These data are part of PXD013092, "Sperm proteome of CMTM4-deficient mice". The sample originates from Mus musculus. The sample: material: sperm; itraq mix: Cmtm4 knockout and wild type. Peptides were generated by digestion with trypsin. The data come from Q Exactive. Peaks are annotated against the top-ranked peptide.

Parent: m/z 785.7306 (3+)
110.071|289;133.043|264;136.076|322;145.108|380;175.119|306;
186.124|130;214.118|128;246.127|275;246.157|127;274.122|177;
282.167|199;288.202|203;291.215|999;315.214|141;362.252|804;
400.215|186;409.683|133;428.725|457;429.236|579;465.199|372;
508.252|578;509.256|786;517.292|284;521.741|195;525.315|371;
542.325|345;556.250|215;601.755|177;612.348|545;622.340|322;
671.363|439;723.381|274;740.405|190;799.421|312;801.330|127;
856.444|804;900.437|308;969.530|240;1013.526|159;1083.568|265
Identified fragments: {"291.215": "y1", "362.252": "y2", "856.444": "b6", "429.236": "b2", "612.348": "y4", "428.725": "b6 2+", "671.363": "b4", "145.108": "whole tag", "525.315": "y3", "542.325": "b3", "136.076": "imm. Y", "799.421": "b5", "900.437": "y6", "110.071": "imm. H", "246.127": "internal C[Carbamidomethyl]L-CO", "723.381": "y5-NH3", "1083.568": "b8", "133.043": "imm. C(cam)", "969.530": "b7", "282.167": "b1", "740.405": "y5", "400.215": "b5 2+", "274.122": "internal C[Carbamidomethyl]L", "1013.526": "y7", "186.124": "internal NV-CO", "214.118": "internal NV"}
Possible sequences:
#1 [iTRAQ4plex]-HFIEQGINVC[Carbamidomethyl]LC[Carbamidomethyl]QSYAK[iTRAQ4plex] (prob. 99%)
Modifications: an iTRAQ 4-plex tag on the N-terminus, carbamidomethylation on C10, carbamidomethylation on C12 and an iTRAQ 4-plex tag on K17
Calculated monoisotopic mass: 2354.1755 Da
Precursor mass error: -2.3 ppm
Matched intensity: 70%
Backbone bonds with an ion: 15 of 16
Observed mass: 2354.170 Da
Order taken from the database: V9-C10